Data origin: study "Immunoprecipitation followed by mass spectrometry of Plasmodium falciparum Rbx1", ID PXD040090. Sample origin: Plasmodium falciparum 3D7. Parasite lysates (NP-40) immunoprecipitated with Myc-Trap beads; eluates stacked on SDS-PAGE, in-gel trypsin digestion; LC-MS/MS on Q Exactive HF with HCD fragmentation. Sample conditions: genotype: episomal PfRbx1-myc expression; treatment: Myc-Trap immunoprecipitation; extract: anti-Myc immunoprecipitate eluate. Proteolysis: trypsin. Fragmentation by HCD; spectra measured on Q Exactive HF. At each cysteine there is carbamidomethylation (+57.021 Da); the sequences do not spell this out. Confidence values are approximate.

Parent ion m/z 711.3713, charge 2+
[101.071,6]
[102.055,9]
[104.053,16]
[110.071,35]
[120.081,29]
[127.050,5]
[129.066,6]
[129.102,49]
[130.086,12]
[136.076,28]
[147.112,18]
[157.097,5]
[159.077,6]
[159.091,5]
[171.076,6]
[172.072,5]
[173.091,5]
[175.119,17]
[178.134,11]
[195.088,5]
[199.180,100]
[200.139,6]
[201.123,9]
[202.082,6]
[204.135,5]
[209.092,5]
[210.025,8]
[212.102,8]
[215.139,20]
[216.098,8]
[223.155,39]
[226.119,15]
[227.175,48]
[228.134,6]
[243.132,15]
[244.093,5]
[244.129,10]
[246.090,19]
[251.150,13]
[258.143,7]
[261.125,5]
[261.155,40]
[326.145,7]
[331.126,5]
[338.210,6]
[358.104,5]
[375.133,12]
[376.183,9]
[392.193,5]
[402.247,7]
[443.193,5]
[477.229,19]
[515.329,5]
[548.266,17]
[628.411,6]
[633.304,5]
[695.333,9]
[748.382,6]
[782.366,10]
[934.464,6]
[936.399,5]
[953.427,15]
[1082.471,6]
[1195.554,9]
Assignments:
- 147.112: y1
- 261.155: y2
- 376.183: y3
- 477.229: y4
- 548.266: y5
- 695.333: y6
- 782.366: y7
- 953.427: y9
- 1082.471: y10
- 1195.554: y11
- 227.175: b2
- 129.102: y1-H2O
- 130.086: y1-NH3
- 244.129: y2-NH3
- 936.399: y9-NH3
- 199.180: a2
- 172.072: int GN
- 173.091: int AT
- 202.082: int NS
- 215.139: int LE-CO
- 243.132: int LE
- 331.126: int TDN
- 102.055: imm(E)
- 120.081: imm(F)
Likeliest peptide: LILEGNSFATDNK
Assignment confidence: very strong
Modifications: none; Calculated mass: 1420.7198 Da; Error: +5.8 ppm; Matched intensity: 55%; Bond coverage: 10 of 12; Protein: Copper-transporting ATPase (PF3D7_0904900, Q8I3A0); Position in protein: 421-433; Residues the ladder does not order: G5-N6